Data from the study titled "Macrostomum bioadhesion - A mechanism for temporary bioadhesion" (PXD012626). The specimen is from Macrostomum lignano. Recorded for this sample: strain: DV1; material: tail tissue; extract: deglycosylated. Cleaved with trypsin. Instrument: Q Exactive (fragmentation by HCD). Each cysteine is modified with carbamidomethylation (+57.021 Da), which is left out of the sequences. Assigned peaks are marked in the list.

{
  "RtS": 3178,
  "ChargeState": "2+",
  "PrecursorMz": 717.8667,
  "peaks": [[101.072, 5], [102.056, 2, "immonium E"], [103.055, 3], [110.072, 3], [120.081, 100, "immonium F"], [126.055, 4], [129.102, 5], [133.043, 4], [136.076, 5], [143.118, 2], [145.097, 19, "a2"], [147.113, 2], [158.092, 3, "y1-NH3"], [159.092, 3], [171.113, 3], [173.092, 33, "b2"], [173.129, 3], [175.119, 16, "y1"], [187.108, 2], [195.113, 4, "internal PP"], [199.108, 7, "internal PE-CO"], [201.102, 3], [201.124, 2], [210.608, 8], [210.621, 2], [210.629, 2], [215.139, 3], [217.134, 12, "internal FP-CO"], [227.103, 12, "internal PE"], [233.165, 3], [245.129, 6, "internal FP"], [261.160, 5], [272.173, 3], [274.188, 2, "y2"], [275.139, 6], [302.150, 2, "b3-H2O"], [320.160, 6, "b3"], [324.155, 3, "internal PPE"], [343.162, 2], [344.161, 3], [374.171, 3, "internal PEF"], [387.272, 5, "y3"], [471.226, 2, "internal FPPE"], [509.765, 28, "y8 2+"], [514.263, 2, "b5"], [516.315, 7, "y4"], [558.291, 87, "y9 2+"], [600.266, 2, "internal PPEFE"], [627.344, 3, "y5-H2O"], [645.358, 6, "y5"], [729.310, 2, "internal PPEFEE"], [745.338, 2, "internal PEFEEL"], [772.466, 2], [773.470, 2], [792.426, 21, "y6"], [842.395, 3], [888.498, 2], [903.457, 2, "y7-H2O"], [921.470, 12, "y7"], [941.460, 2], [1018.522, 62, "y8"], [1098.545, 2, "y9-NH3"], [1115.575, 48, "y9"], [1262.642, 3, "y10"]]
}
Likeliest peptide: TAFPPEFEELVR
Match confidence: confident
PTMs: none
Formula: C67H99N15O20
Precursor error: -0.2 ppm
Intensity explained: 85%
Cleavages seen: 10 of 11
Neutral mass: 1433.719 Da